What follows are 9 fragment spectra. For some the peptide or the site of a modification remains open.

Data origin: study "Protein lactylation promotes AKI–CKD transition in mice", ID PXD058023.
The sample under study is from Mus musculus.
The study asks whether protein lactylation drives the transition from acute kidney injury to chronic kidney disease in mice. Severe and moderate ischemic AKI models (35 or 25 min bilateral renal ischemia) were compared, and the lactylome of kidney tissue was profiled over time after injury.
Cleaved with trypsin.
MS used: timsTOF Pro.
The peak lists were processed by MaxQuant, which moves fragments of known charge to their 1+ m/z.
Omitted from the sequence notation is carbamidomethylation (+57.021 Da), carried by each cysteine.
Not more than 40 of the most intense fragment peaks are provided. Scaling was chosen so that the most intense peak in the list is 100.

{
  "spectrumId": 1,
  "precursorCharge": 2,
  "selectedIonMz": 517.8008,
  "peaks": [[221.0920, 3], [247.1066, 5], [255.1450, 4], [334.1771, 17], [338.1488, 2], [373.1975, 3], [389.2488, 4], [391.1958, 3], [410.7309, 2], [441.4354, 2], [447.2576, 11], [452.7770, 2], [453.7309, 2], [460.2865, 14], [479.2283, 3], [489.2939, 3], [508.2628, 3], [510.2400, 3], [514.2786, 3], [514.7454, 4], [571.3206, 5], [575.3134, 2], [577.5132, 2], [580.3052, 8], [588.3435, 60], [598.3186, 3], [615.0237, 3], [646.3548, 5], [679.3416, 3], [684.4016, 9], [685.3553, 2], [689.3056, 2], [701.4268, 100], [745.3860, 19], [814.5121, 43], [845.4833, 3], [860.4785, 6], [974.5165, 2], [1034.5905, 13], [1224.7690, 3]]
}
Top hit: GYILQAK(+86.04)R
Probability: 90%
Chemical formula: C47H79N13O13
Mass error: -4.8 ppm
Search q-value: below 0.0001
Measured neutral mass: 1033.587 Da
Order not fixed by the main ion series: none
Fragment assignments: b_2 (221.0920) | b_3 (334.1771) | y_2 (389.2488) | b_4 (447.2576) | y_3 (460.2865) | y_7^2+ (489.2939) | y_4-NH3 (571.3206) | b_5 (575.3134) | y_4 (588.3435) | b_6 (646.3548) | y_5-NH3 (684.4016) | y_5 (701.4268) | y_6 (814.5121) | b_7 (860.4785) | precursor (1034.5905)

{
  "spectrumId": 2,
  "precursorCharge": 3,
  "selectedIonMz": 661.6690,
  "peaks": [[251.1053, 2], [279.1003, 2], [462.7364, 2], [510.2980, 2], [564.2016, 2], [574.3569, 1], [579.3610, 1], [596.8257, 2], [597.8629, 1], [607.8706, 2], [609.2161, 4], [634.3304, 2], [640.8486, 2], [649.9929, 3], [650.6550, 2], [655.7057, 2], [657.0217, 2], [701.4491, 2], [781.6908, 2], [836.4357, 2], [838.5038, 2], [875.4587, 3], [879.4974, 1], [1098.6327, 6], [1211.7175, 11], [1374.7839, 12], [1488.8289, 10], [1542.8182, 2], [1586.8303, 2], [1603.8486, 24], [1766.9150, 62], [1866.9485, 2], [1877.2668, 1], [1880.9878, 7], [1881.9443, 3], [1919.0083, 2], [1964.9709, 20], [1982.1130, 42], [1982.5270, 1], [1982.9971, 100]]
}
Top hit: TDYDNYIM(+15.99)IHLINK(+86.04)K
Probability: 85%
Chemical formula: C89H139N21O28S
Mass error: +1.6 ppm
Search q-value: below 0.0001
Measured neutral mass: 1981.985 Da
Order not fixed by the main ion series: M8-H10, L11-K15
Fragment assignments: b_5 (609.2161) | y_5 (701.4491) | y_8 (1098.6327) | y_9 (1211.7175) | y_10 (1374.7839) | y_11 (1488.8289) | y_12-NH3 (1586.8303) | y_12 (1603.8486) | y_13 (1766.9150) | y_14 (1881.9443) | precursor (1982.9971)

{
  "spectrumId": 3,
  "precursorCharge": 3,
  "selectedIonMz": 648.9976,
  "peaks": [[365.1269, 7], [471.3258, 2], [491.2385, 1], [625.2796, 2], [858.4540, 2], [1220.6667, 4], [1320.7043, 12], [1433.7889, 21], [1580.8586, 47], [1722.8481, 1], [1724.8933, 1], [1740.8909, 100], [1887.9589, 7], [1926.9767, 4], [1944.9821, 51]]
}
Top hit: GFCFITFK(+86.04)EEEPVKK
Probability: 85%
Chemical formula: C91H137N19O26S
Mass error: +0.4 ppm
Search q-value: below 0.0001
Measured neutral mass: 1943.971 Da
Order not fixed by the main ion series: T6-K8, P12-K15
Fragment assignments: b_3 (365.1269) | y_4 (471.3258) | b_5 (625.2796) | y_7 (858.4540) | y_10 (1320.7043) | y_11 (1433.7889) | y_12 (1580.8586) | y_13 (1740.8909) | y_14 (1887.9589) | precursor (1944.9821)

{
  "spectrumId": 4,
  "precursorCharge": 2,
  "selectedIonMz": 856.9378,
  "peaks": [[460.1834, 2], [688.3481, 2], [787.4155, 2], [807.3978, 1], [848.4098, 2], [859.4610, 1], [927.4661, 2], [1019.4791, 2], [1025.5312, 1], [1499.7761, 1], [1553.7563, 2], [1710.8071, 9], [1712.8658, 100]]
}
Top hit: VDSTAK(+86.04)VAEIEHAEK
Probability: 35%
Measured neutral mass: 1711.861 Da
Fragment assignments: b_6 (688.3481) | b_7 (787.4155) | y_14^2+ (807.3978) | precursor-NH3^2+ (848.4098) | y_9 (1025.5312) | precursor (1712.8658)

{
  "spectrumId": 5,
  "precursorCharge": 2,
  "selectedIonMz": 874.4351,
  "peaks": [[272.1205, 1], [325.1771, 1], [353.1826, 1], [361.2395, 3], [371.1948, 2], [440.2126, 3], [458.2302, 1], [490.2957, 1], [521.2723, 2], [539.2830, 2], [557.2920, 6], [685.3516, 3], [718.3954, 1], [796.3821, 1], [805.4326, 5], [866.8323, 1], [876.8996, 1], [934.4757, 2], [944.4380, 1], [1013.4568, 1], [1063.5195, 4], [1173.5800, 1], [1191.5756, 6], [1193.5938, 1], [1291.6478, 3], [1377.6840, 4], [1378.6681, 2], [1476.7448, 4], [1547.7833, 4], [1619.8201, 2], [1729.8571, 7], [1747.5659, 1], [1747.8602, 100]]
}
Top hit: EAAVSVQEESDLEK(+86.04)K
Probability: 90%
Chemical formula: C73H122N18O31
Mass error: +1.9 ppm
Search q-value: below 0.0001
Measured neutral mass: 1746.856 Da
Order not fixed by the main ion series: E1-A2, D11-L12, K14-K15
Fragment assignments: b_3 (272.1205) | b_4-H2O (353.1826) | y_2 (361.2395) | b_4 (371.1948) | b_5-H2O (440.2126) | b_5 (458.2302) | y_3 (490.2957) | b_6-H2O (539.2830) | b_6 (557.2920) | b_7 (685.3516) | y_5 (718.3954) | b_8-H2O (796.3821) | y_6 (805.4326) | y_7 (934.4757) | b_10-NH3 (1013.4568) | y_8 (1063.5195) | y_9-H2O (1173.5800) | y_9 (1191.5756) | y_11 (1377.6840) | y_12 (1476.7448) | y_13 (1547.7833) | precursor (1747.8602)

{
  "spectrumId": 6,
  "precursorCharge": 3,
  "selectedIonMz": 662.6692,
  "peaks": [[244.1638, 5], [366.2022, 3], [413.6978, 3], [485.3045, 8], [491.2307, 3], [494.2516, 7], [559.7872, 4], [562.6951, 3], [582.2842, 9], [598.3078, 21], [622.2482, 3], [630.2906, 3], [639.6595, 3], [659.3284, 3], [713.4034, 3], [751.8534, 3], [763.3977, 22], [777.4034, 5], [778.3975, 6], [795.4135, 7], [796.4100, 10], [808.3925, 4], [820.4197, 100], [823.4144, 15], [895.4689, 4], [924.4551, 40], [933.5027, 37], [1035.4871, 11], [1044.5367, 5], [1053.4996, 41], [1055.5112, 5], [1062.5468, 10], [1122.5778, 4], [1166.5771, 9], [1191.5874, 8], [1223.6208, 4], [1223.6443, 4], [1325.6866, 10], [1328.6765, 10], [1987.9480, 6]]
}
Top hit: HVWASK(+86.04)EELGDYLQPK
Probability: 90%
Chemical formula: C91H136N22O28
Mass error: -1.8 ppm
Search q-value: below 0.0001
Measured neutral mass: 1984.986 Da
Order not fixed by the main ion series: H1-A4, S5-K6, D11-Y12, L13-Q14, P15-K16
Fragment assignments: y_2 (244.1638) | y_4 (485.3045) | b_4 (494.2516) | y_6 (763.3977) | b_6-H2O (777.4034) | b_6 (795.4135) | y_7 (820.4197) | b_7 (924.4551) | y_8 (933.5027) | b_8-H2O (1035.4871) | y_9-H2O (1044.5367) | b_8 (1053.4996) | y_9 (1062.5468) | b_9 (1166.5771) | y_10 (1191.5874)

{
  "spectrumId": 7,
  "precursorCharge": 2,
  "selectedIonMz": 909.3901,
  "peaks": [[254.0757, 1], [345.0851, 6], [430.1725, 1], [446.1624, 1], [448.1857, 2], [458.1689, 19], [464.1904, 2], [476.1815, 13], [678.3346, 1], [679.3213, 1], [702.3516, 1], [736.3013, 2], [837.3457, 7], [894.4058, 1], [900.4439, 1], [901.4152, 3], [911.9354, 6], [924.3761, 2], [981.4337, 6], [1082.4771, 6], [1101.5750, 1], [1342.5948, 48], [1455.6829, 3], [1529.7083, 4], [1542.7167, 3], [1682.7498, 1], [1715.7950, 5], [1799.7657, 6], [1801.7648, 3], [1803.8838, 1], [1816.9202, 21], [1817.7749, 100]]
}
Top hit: DCSLPYTSESK(+86.04)ECR
Probability: 85%
Chemical formula: C73H116N20O30S2
Mass error: +2.7 ppm
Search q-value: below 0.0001
Measured neutral mass: 1816.766 Da
Order not fixed by the main ion series: D1-C2, P5-Y6, E9-S10, E12-R14
Fragment assignments: b_3-H2O (345.0851) | a_4 (448.1857) | b_4-H2O (458.1689) | y_3 (464.1904) | b_4 (476.1815) | y_4 (678.3346) | b_6 (736.3013) | b_7 (837.3457) | y_6 (894.4058) | b_8 (924.3761) | y_7 (981.4337) | y_8 (1082.4771) | y_10 (1342.5948) | y_11 (1455.6829) | y_12 (1542.7167) | precursor (1817.7749)

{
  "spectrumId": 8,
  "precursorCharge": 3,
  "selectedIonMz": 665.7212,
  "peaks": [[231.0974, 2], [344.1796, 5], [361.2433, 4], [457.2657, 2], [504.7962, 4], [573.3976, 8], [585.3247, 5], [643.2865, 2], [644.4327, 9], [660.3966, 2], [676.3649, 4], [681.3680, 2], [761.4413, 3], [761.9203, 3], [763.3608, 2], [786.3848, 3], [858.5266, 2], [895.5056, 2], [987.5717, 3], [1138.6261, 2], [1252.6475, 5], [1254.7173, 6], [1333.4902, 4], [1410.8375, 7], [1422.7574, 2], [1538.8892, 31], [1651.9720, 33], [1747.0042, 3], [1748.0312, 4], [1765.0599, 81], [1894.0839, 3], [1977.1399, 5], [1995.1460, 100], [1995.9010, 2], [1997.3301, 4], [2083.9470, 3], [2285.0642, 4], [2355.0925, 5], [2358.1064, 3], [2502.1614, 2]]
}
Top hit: TELLQRPGIEDVAVLK(+86.04)K
Probability: 90%
Chemical formula: C89H155N23O28
Mass error: +0.3 ppm
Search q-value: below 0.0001
Measured neutral mass: 1994.142 Da
Order not fixed by the main ion series: P7-G8, V14-L15, K16-K17
Fragment assignments: b_2 (231.0974) | b_3 (344.1796) | y_2 (361.2433) | b_4 (457.2657) | b_9^2+ (504.7962) | y_4 (573.3976) | b_5 (585.3247) | y_5 (644.4327) | b_12^2+ (676.3649) | y_13-NH3^2+ (761.4413) | y_7 (858.5266) | b_8 (895.5056) | y_8 (987.5717) | b_11 (1252.6475) | y_11 (1254.7173) | y_12 (1410.8375) | b_13 (1422.7574) | y_13 (1538.8892) | y_14 (1651.9720) | y_15-NH3 (1748.0312) | y_15 (1765.0599) | y_16 (1894.0839) | precursor (1995.1460)

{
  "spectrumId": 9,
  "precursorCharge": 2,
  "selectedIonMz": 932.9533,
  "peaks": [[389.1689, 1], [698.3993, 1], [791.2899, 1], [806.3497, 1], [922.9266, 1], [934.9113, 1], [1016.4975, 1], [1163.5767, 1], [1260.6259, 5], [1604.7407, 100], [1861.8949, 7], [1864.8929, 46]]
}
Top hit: FIPCSPFSDYVYK(+86.04)R
Probability: 35%
Measured neutral mass: 1863.892 Da
Fragment assignments: y_7 (1016.4975) | y_8 (1163.5767) | y_9 (1260.6259) | y_12 (1604.7407) | precursor (1864.8929)